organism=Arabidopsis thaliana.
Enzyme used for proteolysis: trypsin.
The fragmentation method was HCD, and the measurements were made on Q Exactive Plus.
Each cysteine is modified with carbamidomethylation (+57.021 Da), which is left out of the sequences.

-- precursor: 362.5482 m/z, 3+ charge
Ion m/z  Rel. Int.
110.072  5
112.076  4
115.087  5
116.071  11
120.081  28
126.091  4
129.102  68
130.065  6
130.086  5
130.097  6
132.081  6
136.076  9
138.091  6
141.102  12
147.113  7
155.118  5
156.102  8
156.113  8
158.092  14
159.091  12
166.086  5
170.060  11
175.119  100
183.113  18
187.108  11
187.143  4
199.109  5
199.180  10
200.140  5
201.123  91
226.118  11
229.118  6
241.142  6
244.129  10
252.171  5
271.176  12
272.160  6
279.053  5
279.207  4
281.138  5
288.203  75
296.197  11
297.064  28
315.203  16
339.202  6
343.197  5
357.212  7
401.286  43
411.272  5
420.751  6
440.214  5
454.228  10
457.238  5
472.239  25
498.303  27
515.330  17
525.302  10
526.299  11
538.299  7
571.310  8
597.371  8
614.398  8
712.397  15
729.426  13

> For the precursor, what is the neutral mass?
1084.623 Da, found by subtracting 1.00728 from the m/z and multiplying the difference by 3.

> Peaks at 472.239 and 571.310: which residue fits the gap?
Taking the difference yields 99.071, in agreement with valine (V), residue mass 99.068.

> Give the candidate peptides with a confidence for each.
DLKDVNLIR (prob. 0.99)

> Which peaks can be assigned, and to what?
y1-NH3 (158.09); y1 (175.12); a2 (201.12); b2 (229.12); int(KD) (244.13); y2-NH3 (271.18); y2 (288.20); b3-H2O (339.20); int(KDV) (343.20); b3 (357.21); y3 (401.29); y7-NH3²⁺ (420.75); b4-H2O (454.23); int(KDVN) (457.24); b4 (472.24); y4-NH3 (498.30); y4 (515.33); b5 (571.31); y5-NH3 (597.37); y5 (614.40); y6-NH3 (712.40); y6 (729.43)

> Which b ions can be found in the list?
b2, b3, b4 and b5.

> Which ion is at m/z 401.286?
m/z: 401.286 | Ion: y3 | Description: the last 3 residues (LIR), charge 1+